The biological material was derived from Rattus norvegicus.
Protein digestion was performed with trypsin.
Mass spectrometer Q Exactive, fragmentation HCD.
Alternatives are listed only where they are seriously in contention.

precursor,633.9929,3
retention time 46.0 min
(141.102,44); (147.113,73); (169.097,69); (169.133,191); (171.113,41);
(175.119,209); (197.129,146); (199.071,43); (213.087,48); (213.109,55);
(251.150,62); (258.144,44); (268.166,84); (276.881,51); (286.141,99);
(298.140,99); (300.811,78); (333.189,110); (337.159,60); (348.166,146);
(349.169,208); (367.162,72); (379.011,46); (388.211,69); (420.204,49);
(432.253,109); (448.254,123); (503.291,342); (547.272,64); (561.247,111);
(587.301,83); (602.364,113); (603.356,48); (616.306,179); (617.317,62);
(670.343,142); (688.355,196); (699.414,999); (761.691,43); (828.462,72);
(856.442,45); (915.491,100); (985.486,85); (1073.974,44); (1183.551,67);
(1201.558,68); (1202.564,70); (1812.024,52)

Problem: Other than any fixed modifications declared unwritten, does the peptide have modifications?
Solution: No modifications to list.

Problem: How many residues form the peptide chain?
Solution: It contains 18 residues.

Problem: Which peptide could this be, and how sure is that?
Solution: LHHAQTPAESEPVAVASR
Chance of being right: 0.99

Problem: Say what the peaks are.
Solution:
| m/z | ion |
|---|---|
| 141.10 | PA-CO internal |
| 169.10 | PA internal |
| 169.13 | PV-CO internal |
| 171.11 | VA internal |
| 175.12 | y1 |
| 197.13 | PV internal |
| 251.15 | b2 |
| 258.14 | VAS internal |
| 268.17 | PVA internal |
| 298.14 | PAE internal |
| 333.19 | y3 |
| 337.16 | HAQ internal |
| 388.21 | b3 |
| 432.25 | y4 |
| 503.29 | y5 |
| 587.30 | b5 |
| 602.36 | y6 |
| 670.34 | b6-H2O |
| 688.36 | b6 |
| 699.41 | y7 |
| 828.46 | y8 |
| 856.44 | b8 |
| 915.49 | y9 |
| 985.49 | b9 |
| 1183.55 | b11-H2O |
| 1201.56 | b11 |
| 1202.56 | b11+i |

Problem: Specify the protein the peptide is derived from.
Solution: Major facilitator superfamily domain containing 4B2 like 1 (Mfsd4b1, A0A8I6ALA4), residues 6 to 23.

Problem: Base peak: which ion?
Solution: The peak at m/z 699.414 is assigned to y7, which represents the last 7 residues (PVAVASR), charge 1+.

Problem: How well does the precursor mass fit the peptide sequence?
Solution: Calc. m/z 633.9939, error -1.6 ppm.